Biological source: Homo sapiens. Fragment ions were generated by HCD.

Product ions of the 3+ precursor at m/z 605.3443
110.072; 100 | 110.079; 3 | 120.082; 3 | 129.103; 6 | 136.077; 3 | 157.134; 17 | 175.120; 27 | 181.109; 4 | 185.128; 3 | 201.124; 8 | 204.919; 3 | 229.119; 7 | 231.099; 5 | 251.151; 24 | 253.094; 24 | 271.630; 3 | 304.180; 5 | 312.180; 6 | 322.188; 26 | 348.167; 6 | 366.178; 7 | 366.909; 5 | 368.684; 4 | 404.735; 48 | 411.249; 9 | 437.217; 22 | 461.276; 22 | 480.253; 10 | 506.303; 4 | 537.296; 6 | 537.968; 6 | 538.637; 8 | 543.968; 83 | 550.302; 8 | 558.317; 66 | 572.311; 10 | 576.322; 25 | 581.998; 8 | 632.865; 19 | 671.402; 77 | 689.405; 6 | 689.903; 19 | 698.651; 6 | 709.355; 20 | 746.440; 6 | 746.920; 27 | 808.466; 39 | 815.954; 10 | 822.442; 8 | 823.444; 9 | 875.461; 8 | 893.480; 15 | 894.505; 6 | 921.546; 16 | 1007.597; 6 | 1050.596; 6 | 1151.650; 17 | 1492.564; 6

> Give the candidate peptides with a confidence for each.
ALHDILTEIHLFVHR
Estimated confidence: 0.99

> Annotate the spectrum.
Imm-H 110.072
Imm-F 120.082
a2 157.134
y1 175.120
b2 185.128
internal DI-CO 201.124
internal DI 229.119
internal TE 231.099
internal LH 251.151
internal HD 253.094
b3-H2O 304.180
y2 312.180
b3 322.188
internal LHD 366.178
y6++ 404.735
y3 411.249
b4 437.217
y7++ 461.276
y13+++ 543.968
b5 550.302
y4 558.317
b10++ 572.311
y9++ 576.322
y10++ 632.865
y5 671.402
y11++ 689.405
y12++ 746.920
y6 808.466
b8-H2O 875.461
b8 893.480
y7 921.546
y8 1050.596
y9 1151.650